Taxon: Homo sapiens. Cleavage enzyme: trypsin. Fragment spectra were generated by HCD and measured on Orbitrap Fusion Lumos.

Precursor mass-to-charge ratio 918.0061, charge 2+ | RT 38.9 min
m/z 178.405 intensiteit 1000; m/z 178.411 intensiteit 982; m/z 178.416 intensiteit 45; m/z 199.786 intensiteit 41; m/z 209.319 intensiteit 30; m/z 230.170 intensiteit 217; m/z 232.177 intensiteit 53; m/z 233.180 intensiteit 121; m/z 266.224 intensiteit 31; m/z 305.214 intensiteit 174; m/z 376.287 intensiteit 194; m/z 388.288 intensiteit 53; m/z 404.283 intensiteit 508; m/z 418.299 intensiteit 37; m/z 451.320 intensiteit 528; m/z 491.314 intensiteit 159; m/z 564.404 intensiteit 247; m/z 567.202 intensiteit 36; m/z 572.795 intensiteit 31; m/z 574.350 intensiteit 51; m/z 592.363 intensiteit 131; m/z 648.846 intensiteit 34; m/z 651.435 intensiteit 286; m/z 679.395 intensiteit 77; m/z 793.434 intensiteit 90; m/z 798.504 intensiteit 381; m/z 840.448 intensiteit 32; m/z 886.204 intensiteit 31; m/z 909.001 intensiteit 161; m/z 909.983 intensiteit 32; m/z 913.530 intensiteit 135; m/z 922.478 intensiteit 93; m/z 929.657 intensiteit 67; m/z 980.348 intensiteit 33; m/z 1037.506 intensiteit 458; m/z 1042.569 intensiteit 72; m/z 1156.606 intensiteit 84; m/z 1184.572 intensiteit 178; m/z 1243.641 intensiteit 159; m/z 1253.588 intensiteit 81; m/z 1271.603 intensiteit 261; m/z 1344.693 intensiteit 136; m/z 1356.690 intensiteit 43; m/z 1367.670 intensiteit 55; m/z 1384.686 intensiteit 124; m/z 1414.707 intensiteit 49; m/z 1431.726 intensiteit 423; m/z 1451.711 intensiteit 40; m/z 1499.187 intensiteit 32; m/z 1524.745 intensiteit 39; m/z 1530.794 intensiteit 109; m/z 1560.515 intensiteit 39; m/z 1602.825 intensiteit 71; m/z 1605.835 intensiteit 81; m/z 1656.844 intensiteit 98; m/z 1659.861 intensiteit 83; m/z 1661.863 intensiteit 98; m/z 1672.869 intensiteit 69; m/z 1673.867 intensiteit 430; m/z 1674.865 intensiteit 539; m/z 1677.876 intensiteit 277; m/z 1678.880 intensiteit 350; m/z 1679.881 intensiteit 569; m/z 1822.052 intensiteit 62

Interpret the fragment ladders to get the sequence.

Given a precursor m/z of 918.0061 and a charge of 2+, the neutral mass equals 1833.998 Da.

The y-ion series, read from the C-terminus, with a start of 19.018 (water plus a proton):
y1 451.320: +432.302 = K(+304.21)
y2 564.404: +113.084 = L/I
y3 651.435: +87.031 = S
y4 798.504: +147.069 = F
y5 913.530: +115.026 = D
y6 1042.569: +129.039 = E
y7 1156.606: +114.037 = N
y8 1243.641: +87.035 = S
y9 1344.693: +101.052 = T
y10 1431.726: +87.033 = S
From the last y ion to the intact peptide (MH+): 403.28 = V with the terminal +304.21

b series, N-terminal residue first, counted from a proton (1.007):
b1 404.283: +403.276 = V with the terminal +304.21
b2 491.314: +87.031 = S
b3 592.363: +101.049 = T
b4 679.395: +87.032 = S
b5 793.434: +114.039 = N
b6 922.478: +129.044 = E
b7 1037.506: +115.028 = D
b8 1184.572: +147.066 = F
b9 1271.603: +87.031 = S
b10 1384.686: +113.083 = L/I
From the final b ion to the whole peptide (MH+ minus water): 432.31 = K(+304.21)

The sequence assigned to this spectrum is (tmtpro)-VSTSNEDFSLK(tmtpro), and its computed mass is 1833.997 Da. The mass differences alone cannot distinguish L from I.

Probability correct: 0.99
Fragment matches: 305.214 is whole tag; 376.287 is a(1); 404.283 is b(1); 451.320 is y(1); 491.314 is b(2); 564.404 is y(2); 574.350 is b(3)-H2O; 592.363 is b(3); 651.435 is y(3); 679.395 is b(4); 793.434 is b(5); 798.504 is y(4); 909.001 is precursor-H2O(2+); 913.530 is y(5); 922.478 is b(6); 1037.506 is b(7); 1042.569 is y(6); 1156.606 is y(7); 1184.572 is b(8); 1243.641 is y(8); 1253.588 is b(9)-H2O; 1271.603 is b(9); 1344.693 is y(9); 1356.690 is a(10); 1367.670 is b(10)-NH3; 1384.686 is b(10); 1414.707 is y(10)-NH3; 1431.726 is y(10)